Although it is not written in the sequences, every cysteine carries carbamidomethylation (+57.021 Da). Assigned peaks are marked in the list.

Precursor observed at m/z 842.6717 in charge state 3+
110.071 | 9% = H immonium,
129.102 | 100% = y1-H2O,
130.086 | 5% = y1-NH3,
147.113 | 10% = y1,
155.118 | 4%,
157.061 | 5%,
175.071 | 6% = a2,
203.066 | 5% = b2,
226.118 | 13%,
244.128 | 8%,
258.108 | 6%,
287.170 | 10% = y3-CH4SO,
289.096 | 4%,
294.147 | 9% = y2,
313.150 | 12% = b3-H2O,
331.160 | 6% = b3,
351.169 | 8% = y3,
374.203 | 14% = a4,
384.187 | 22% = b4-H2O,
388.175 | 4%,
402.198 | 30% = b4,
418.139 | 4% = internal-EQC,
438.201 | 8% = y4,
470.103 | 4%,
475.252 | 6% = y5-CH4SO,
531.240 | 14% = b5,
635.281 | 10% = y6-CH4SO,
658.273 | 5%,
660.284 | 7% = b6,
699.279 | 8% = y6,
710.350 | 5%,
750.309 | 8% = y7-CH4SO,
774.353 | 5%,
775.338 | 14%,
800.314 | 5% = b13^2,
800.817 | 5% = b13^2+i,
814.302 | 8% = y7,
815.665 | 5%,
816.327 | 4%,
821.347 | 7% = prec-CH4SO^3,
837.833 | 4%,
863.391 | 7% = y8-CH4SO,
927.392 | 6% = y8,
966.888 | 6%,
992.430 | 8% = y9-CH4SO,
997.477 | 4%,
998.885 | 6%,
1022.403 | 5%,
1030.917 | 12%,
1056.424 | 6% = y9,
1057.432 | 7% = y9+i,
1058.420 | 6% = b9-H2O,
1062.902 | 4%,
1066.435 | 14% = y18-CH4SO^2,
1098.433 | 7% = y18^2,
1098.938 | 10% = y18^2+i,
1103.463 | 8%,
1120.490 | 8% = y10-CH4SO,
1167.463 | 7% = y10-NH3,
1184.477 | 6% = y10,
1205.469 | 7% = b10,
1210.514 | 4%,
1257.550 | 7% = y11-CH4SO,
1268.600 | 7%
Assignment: SDKAEEQCQEHQELDCTSGM(+15.99)K
Estimated probability: 90%
Competing matches: none
Chemical formula: C97H156N30O43S3; Calculated mass: 2525.0105 Da; Precursor error: -6.8 ppm; Matched intensity: 75%; Bond coverage: 15 of 20; Protein match: A-kinase anchor protein 4 (AKAP4, Q5JQC9); Residues: 670-690; Species: Homo sapiens

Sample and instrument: This sample is of Homo sapiens origin. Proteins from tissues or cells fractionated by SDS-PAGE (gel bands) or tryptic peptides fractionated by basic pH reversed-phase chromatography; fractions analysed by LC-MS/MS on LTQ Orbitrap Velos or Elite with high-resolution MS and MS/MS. Experimental condition: clinical group: histologically normal; time: adult; material: testis; extract: basic reversed-phase peptide fractionation; method: basic reversed-phase fractionation, LTQ Orbitrap Elite; fraction: 08. Proteins were digested with trypsin. Note that fragmentation was by HCD.